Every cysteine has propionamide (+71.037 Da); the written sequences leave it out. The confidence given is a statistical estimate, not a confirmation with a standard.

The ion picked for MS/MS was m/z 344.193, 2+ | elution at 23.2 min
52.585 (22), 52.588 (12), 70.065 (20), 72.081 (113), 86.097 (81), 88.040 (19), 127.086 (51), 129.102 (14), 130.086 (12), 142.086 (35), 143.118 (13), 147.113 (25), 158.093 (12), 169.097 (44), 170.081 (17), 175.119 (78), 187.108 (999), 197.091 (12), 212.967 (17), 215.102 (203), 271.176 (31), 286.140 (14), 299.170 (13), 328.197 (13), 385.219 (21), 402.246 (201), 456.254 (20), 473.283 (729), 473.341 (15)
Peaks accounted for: 175.119 is y1 +R, 402.246 is y4 +GGL, 473.283 is y5 +A, 215.102 is b2 +DV, 286.140 is b3 +A, 158.093 is y1-NH3, 271.176 is y2-NH3, 328.197 is y3-NH3, 385.219 is y4-NH3, 456.254 is y5-NH3, 197.091 is b2-H2O, 88.040 is a1, 187.108 is a2, 299.170 is internal AGGL, 72.081 is Imm-V, 86.097 is Imm-L/I
What it could be:
#1 DVAGGLR | probable
Modified residues: none
Molecular formula: C28H50N10O10
Monoisotopic mass: 686.3711 Da
Intensity explained: 90%
Backbone bonds with an ion: 3 of 6
Protein's organism: Bos taurus
Neutral mass: 686.371 Da

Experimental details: The sample was obtained from Bos taurus. The enzyme used for digestion was trypsin. Instrument | Q Exactive HF.